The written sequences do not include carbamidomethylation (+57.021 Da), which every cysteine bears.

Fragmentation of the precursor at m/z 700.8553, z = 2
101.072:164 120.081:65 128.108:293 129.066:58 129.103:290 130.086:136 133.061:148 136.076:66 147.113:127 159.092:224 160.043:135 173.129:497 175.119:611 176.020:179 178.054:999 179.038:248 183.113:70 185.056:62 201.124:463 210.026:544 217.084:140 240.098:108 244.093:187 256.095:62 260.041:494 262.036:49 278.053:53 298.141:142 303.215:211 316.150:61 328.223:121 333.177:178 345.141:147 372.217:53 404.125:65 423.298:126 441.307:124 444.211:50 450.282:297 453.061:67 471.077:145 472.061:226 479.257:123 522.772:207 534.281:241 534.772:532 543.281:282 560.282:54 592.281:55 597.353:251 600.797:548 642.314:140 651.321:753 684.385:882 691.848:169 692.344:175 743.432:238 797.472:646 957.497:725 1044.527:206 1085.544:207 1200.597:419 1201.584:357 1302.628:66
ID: VTDQCLSFFKR (secure)
PTMs: only the fixed ones
Formula: C62H97N17O18S
Mass error: +3.0 ppm
Backbone bonds with an ion: 10 of 10
Protein: Lysine-specific demethylase 2B (KDM2B, Q8NHM5)
Position in protein: 1281-1291
Taxon: Homo sapiens
Measured neutral mass: 1399.696 Da
Peak assignments: y1 = 175.12; y2 = 303.22; y3 = 450.28; y4 = 597.35; y5 = 684.39; y6 = 797.47; y7 = 957.50; y7²⁺ = 479.26; y8 = 1085.54; y8²⁺ = 543.28; y9 = 1200.60; y9²⁺ = 600.80; y10²⁺ = 651.32; b2 = 201.12; b3 = 316.15; b4 = 444.21; y8-H2O²⁺ = 534.28; y8-NH3²⁺ = 534.77; y9-NH3²⁺ = 592.28; y10-H2O²⁺ = 642.31; b2-H2O = 183.11; b3-H2O = 298.14; a2 = 173.13; parent-H2O²⁺ = 691.85; parent-NH3²⁺ = 692.34; int TD = 217.08; int DQ = 244.09; int TDQ = 345.14; int DQC = 404.13; immonium Q = 101.07; immonium F = 120.08

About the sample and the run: Sample source (organism): Homo sapiens. The sample: treatment: SP1 motif DNA; method: label-free; reduction/alkylation: DTT and iodoacetamide. Proteolysis: trypsin. Fragmentation: HCD.